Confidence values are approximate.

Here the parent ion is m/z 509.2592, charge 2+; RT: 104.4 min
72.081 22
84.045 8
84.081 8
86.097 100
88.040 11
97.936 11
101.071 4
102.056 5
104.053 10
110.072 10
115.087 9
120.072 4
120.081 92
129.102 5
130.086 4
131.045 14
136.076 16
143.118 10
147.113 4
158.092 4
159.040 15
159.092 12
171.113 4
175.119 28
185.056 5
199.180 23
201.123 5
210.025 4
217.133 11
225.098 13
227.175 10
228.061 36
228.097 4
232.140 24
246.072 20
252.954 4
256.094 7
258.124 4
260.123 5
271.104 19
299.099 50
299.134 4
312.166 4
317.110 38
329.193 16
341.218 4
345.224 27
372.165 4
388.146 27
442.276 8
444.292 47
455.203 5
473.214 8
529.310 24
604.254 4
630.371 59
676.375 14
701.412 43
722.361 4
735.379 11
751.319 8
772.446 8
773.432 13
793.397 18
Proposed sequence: (carb)-DSAAWVLGR (fairly high, 90%)
Chemical formula: C44H68N14O14
Calculated mass: 1016.5039 Da
Precursor error: -0.1 ppm
Explained intensity: 57%
Protein match: Importin N-terminal domain-containing protein (NEMVEDRAFT_v1g182805, A7RWP4)
Residues: 425-433
Protein's organism: Nematostella vectensis
Neutral mass: 1016.504 Da
Residues whose order the peaks leave open: none
Annotation: 72.081 -> immonium V; 86.097 -> immonium L/I; 88.040 -> immonium D; 131.045 -> a_1; 143.118 -> internal LG-CO; 158.092 -> y_1-NH3; 159.040 -> b_1; 159.092 -> immonium W; 171.113 -> internal LG; 175.119 -> y_1; 228.061 -> b_2-H2O; 232.140 -> y_2; 246.072 -> b_2; 258.124 -> internal AW; 299.099 -> b_3-H2O; 317.110 -> b_3; 345.224 -> y_3; 388.146 -> b_4; 444.292 -> y_4; 630.371 -> y_5; 701.412 -> y_6; 772.446 -> y_7

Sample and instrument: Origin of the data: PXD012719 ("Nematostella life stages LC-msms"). Organism(s): Nematostella vectensis. Digestion was done with trypsin. The peptide ions were fragmented by HCD; the mass spectrometer was Q Exactive.